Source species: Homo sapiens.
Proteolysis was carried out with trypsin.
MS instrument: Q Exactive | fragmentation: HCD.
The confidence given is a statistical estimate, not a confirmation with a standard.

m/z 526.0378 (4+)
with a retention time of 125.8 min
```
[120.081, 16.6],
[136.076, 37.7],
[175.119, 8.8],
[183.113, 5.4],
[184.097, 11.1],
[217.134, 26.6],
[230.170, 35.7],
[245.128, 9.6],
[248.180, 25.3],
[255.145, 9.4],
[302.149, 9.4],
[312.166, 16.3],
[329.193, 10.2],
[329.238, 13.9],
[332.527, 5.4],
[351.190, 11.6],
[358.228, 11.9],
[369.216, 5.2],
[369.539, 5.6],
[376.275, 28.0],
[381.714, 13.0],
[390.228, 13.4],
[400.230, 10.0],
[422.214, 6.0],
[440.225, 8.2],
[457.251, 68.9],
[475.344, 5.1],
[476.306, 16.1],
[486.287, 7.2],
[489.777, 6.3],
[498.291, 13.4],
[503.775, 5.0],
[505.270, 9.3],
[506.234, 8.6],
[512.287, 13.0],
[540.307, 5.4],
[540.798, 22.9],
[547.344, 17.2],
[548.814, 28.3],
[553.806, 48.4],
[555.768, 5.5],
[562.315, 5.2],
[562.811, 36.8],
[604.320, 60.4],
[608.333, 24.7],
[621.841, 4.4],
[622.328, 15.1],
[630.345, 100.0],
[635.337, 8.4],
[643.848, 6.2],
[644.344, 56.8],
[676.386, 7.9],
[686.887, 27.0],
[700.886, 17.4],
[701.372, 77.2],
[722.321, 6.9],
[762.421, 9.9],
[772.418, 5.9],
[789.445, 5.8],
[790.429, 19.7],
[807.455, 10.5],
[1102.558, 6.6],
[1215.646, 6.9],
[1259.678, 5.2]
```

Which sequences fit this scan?
[TMT6plex]-QQHRPFTYLPFGAGPR
Est. probability: 99%

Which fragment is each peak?
120.081 = F immonium, 136.076 = Y immonium, 175.119 = y1, 217.134 = PF-CO internal, 230.170 = whole tag, 245.128 = PF internal, 255.145 = y2-NH3, 302.149 = PFG internal, 312.166 = y3-NH3, 329.193 = y3, 351.190 = y7^2, 358.228 = b1, 381.714 = b4-NH3^2, 390.228 = b4^2, 400.230 = y4, 440.225 = y5-NH3, 457.251 = y5, 486.287 = b2, 503.775 = b6-NH3^2, 512.287 = b6^2, 553.806 = b7-H2O^2, 562.811 = b7^2, 604.320 = y6, 622.328 = PFTYL internal, 635.337 = b8-H2O^2, 644.344 = b8^2, 700.886 = b9^2, 701.372 = y7, 762.421 = b4-NH3

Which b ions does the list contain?
b1, b2, b4, b6, b7, b8 and b9.

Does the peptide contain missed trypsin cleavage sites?
None.

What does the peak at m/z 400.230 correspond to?
mz=400.230; ion=y4; description=the last 4 residues (AGPR), charge 1+